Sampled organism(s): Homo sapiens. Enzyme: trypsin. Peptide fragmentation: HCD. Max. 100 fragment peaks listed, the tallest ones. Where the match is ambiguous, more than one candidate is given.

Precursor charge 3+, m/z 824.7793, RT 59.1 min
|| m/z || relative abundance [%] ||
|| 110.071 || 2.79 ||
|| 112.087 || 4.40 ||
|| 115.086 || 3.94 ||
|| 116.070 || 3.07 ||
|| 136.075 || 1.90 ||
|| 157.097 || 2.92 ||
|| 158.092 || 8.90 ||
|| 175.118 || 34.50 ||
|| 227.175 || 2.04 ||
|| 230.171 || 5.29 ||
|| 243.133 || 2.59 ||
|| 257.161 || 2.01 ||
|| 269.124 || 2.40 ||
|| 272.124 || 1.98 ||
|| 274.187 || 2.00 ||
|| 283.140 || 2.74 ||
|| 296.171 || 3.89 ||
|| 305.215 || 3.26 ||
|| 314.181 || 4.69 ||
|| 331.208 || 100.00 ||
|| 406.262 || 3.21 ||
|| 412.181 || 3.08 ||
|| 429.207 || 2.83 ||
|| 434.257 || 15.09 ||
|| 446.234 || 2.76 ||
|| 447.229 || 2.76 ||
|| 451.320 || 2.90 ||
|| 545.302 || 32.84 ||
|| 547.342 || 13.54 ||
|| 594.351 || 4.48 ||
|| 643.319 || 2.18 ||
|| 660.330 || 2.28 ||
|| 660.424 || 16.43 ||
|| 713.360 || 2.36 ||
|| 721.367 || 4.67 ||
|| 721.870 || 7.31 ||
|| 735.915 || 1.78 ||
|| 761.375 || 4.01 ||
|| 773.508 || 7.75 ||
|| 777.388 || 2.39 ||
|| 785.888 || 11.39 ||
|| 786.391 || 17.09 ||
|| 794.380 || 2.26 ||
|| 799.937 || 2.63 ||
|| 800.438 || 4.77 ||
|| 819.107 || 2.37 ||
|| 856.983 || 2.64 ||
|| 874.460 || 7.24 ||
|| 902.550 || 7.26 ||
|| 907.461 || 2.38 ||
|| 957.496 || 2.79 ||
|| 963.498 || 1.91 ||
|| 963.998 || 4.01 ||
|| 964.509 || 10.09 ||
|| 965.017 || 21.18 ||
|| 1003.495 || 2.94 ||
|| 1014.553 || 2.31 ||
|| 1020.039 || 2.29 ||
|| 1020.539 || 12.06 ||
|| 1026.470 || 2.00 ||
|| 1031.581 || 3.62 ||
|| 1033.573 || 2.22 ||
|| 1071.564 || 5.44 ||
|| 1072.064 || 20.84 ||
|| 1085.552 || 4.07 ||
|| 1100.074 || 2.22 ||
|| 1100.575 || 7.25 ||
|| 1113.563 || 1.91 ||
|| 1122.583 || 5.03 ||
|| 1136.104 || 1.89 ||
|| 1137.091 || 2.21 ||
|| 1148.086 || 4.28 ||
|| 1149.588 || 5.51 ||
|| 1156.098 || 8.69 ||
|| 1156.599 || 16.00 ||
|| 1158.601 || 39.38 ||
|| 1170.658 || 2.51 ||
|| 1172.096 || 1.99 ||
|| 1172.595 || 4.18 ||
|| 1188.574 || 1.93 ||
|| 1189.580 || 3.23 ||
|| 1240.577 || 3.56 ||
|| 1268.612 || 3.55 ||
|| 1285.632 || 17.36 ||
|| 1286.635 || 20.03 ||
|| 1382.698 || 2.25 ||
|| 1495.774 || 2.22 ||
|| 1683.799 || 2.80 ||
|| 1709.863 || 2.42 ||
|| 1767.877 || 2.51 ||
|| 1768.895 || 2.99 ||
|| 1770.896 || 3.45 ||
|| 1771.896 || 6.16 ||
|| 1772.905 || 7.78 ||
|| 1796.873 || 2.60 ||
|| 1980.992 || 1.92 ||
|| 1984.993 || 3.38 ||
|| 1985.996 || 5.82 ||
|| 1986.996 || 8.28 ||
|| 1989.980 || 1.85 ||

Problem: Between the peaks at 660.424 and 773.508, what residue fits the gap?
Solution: The difference is 113.084, which corresponds to leucine or isoleucine (L/I), residue mass 113.084.

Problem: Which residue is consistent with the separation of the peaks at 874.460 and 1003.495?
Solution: They sit 129.035 apart, and that matches glutamate (E) (residue mass 129.043).

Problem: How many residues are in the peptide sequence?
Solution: Peptide length = 19 residues.

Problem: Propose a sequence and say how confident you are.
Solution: (+304.21)-EIIIEERPGQELTDVN(+0.98)GVR [0.99]

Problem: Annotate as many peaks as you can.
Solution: immonium R-NH3 = 112.087 | internal GV = 157.097 | y1-NH3 = 158.092 | y1 = 175.118 | internal II = 227.175 | internal IE = 243.133 | y2-NH3 = 257.161 | internal VN(+0.98)G = 272.124 | y2 = 274.187 | internal PGQ = 283.140 | intact tag = 305.215 | y3-NH3 = 314.181 | y3 = 331.208 | a1 = 406.262 | internal PGQE = 412.181 | y4-NH3 = 429.207 | b1 = 434.257 | y4 = 446.234 | y5 = 545.302 | b2 = 547.342 | b7++ = 594.351 | y12++ = 643.319 | y6 = 660.330 | b3 = 660.424 | y13++ = 721.367 | y13++ isotope = 721.870 | y7 = 761.375 | b4 = 773.508 | y14-NH3++ = 777.388 | y14++ = 785.888 | y14++ isotope = 786.391 | b11++ = 799.937 | b11++ isotope = 800.438 | p-NH3+++ = 819.107 | y8 = 874.460 | b5 = 902.550 | y17++ = 963.498 | y17++ isotope = 963.998 | b14++ = 964.509 | b14++ isotope = 965.017 | y9 = 1003.495 | y18++ = 1020.039 | b6 = 1031.581 | b16++ = 1071.564 | b17++ = 1100.074 | b7-NH3 = 1170.658 | y11 = 1188.574 | y12-NH3 = 1268.612 | y12 = 1285.632 | y12 isotope = 1286.635

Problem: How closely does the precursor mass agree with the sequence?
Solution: m/z calculated: 824.7804. Resulting error: -1.3 ppm.

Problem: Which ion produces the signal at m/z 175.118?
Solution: What appears at m/z 175.118 is y1, namely the last residue (R), charge 1+.